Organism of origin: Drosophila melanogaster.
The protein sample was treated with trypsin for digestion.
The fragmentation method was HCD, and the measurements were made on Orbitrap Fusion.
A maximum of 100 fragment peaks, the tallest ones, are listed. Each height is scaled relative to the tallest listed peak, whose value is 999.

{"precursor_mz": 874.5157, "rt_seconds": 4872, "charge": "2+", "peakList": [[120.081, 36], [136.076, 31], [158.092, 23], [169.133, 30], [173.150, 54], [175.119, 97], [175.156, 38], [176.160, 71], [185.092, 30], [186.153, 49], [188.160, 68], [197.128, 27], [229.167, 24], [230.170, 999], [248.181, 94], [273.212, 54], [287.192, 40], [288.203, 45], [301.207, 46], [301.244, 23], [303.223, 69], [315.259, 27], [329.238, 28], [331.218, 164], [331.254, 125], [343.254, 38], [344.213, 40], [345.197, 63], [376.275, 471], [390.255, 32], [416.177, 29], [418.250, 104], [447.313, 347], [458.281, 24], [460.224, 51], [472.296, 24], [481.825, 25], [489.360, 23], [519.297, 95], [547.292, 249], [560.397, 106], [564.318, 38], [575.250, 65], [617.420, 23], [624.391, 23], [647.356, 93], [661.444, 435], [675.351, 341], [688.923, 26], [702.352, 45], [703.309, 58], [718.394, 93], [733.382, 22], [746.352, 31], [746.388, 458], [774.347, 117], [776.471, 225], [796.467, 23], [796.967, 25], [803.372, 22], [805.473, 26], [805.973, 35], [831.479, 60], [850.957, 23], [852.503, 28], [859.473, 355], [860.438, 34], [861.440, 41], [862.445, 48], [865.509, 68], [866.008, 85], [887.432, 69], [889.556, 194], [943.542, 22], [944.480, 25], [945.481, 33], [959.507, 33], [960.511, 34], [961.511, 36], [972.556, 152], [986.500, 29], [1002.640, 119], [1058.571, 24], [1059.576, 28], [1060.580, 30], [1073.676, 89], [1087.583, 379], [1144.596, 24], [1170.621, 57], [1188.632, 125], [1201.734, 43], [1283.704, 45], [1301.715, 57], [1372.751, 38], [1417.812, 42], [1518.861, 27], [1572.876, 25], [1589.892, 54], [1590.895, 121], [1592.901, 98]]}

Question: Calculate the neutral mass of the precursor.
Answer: In daltons, 1747.017, from (m/z − 1.00728) × 2.

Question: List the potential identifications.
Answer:
1. (tmt)-TSEQALLDTIAK(tmt), probability 0.99

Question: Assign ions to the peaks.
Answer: cleaved tag (230.170), a1 (303.223), b1 (331.218), y1 (376.275), a2 (390.255), int(SEQA) (416.177), b2 (418.250), y2 (447.313), a3 (519.297), b3 (547.292), y3 (560.397), a4 (647.356), y4 (661.444), b4 (675.351), a5 (718.394), b5 (746.388), y5 (776.471), a6 (831.479), b6 (859.473), precursor-H2O++ (865.509), precursor-NH3++ (866.008), y6 (889.556), b7 (972.556), y7 (1002.640), y8 (1073.676), b8 (1087.583), b9-H2O (1170.621), b9 (1188.632), y9 (1201.734), b10-H2O (1283.704), b10 (1301.715), b11 (1372.751), y11 (1417.812)

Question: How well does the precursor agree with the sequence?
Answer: The expected m/z is 874.5139, making the error +2.0 ppm.

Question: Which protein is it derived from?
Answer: ATP synthase subunit alpha, mitochondrial (blw, P35381), residues 516 to 527.

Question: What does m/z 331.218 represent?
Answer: The peak at m/z 331.218 is the ion b1, which here means the first residue (T), charge 1+.